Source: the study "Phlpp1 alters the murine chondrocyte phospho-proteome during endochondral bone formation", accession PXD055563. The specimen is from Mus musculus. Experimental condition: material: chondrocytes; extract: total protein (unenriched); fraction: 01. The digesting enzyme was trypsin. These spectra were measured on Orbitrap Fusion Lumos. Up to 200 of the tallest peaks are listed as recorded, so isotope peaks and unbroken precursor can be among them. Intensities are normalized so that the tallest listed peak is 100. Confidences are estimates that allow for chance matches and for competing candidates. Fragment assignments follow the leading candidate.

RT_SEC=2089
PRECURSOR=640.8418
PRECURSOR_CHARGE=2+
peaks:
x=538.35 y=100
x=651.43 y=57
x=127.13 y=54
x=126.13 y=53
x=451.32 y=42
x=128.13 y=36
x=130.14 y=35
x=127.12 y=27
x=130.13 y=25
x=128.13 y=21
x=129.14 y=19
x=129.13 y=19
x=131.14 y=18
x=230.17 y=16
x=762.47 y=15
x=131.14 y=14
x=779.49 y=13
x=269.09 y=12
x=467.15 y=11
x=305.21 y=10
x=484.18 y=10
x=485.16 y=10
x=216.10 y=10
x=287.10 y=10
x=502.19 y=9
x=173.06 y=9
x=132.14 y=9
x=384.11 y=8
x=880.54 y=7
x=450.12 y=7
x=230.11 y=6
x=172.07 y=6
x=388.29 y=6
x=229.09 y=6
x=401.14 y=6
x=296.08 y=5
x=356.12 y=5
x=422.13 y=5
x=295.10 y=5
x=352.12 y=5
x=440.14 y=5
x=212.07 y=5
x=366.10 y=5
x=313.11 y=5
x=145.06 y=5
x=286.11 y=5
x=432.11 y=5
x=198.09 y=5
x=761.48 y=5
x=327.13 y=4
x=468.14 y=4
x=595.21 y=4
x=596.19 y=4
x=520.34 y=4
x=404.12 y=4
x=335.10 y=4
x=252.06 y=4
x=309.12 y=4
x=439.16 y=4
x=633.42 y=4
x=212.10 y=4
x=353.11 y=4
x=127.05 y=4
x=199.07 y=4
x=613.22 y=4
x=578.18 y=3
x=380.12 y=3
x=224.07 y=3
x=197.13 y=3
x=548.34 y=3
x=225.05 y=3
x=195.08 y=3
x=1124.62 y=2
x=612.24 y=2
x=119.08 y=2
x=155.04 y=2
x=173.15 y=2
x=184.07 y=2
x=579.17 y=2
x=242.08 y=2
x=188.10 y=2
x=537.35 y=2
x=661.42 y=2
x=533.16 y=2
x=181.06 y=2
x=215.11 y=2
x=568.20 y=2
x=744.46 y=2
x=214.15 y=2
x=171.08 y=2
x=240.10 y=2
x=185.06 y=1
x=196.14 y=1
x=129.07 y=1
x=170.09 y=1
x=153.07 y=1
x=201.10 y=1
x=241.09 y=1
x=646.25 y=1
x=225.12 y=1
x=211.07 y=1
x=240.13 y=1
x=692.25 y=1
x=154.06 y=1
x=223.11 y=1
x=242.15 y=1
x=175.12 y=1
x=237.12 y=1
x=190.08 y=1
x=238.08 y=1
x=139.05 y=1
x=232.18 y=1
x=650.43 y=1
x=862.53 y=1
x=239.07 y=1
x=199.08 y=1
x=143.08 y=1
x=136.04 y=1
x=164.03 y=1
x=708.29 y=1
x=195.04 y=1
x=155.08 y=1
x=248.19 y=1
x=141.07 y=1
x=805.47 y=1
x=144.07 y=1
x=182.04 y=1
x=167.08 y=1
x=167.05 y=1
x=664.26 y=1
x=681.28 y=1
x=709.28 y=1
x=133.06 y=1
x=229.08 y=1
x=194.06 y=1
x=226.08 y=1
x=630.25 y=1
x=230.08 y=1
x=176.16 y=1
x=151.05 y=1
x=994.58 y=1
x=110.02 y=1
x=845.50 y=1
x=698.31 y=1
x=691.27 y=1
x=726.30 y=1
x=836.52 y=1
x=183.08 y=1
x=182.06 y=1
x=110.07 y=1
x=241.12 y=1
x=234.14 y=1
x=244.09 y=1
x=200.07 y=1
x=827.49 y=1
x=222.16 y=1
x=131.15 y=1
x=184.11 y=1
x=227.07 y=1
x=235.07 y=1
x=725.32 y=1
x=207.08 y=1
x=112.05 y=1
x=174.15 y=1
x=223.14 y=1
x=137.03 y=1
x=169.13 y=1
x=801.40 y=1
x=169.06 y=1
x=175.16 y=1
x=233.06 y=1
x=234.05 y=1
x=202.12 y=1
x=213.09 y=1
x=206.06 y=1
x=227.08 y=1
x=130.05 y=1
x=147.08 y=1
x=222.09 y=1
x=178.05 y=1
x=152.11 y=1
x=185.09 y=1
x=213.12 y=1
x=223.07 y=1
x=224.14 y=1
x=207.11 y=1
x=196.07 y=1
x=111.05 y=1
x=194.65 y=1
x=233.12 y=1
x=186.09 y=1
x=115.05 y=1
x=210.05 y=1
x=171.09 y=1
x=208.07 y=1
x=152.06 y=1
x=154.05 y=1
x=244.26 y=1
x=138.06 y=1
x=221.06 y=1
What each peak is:
451.32,y(1) +K[TMTpro]
538.35,y(2) +S
651.43,y(3) +L
779.49,y(4) +Q
880.54,y(5) +T
994.58,y(6) +N
173.06,b(2) +DG
287.10,b(3) +N
401.14,b(4) +N
502.19,b(5) +T
630.25,b(6) +Q
520.34,y(2)-H2O
633.42,y(3)-H2O
761.48,y(4)-H2O
762.47,y(4)-NH3
862.53,y(5)-H2O
155.04,b(2)-H2O
269.09,b(3)-H2O
384.11,b(4)-NH3
484.18,b(5)-H2O
485.16,b(5)-NH3
612.24,b(6)-H2O
613.22,b(6)-NH3
725.32,b(7)-H2O
726.30,b(7)-NH3
145.06,a(2)
172.07,GN internal
188.10,NT-CO internal
198.09,NT-H2O internal
201.10,NN-CO internal
202.12,TQ-CO internal
212.10,TQ-H2O internal
214.15,QL-CO internal
216.10,NT internal
229.09,NN internal
230.11,TQ internal
242.15,QL internal
286.11,GNN internal
305.21,tag ion
126.13,reporter
127.12,reporter
127.13,reporter
128.13,reporter
128.13,reporter
129.13,reporter
129.14,reporter
130.13,reporter
130.14,reporter
131.14,reporter
131.14,reporter
131.15,reporter
132.14,reporter
Sequence: DGNNTQLSK[TMTpro]
How sure: near certain
Precursor error: -0.2 ppm; Explained intensity: 75%; Bonds covered: 7 of 8; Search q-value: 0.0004; Protein match: Protein S100-A11 (S100a11, P50543); Location: 23-31; Organism: Mus musculus; Precursor neutral mass: 1279.669 Da